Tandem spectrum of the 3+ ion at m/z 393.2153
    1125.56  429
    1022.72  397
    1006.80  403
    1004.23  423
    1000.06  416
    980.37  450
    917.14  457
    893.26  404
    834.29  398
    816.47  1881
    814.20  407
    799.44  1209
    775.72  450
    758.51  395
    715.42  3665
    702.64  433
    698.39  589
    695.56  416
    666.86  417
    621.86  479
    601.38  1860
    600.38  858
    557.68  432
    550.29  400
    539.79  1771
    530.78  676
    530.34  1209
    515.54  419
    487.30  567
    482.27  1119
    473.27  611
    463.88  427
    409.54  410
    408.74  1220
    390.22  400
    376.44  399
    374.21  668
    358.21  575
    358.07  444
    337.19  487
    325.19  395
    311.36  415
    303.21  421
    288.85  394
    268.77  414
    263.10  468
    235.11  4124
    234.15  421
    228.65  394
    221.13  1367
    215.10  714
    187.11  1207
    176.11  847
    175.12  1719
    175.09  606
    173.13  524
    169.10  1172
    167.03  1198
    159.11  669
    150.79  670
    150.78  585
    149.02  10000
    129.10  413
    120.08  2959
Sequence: VDFTNANLKR
Probability: 99%
Formula: C51H84N16O16
Error: -0.9 ppm
Matched intensity: 38%
From protein: Thylakoid lumenal 17.4 kDa protein, chloroplastic (CHLRE_09g404000v5, A0A2K3DCL9)
Location: 149-158
Annotated peaks:
* 175.12 = y1
* 303.21 = y2
* 530.34 = y4
* 601.38 = y5
* 715.42 = y6
* 358.21 = y6²⁺
* 816.47 = y7
* 408.74 = y7²⁺
* 482.27 = y8²⁺
* 539.79 = y9²⁺
* 215.10 = b2
* 698.39 = y6-NH3
* 799.44 = y7-NH3
* 473.27 = y8-H2O²⁺
* 530.78 = y9-H2O²⁺
* 187.11 = a2
* 120.08 = Imm-F

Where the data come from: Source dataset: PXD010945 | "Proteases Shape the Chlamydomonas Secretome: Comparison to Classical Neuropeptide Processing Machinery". Material from Chlamydomonas reinhardtii was analysed. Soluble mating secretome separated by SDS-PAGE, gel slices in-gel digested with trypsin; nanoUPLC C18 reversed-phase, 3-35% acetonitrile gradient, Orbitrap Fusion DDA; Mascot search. Recorded for this sample: material: soluble secretome of mating gametes; extract: SDS-PAGE gel slice, tryptic digest. Proteins were subjected to digestion with trypsin. Instrument for these spectra: Orbitrap Fusion.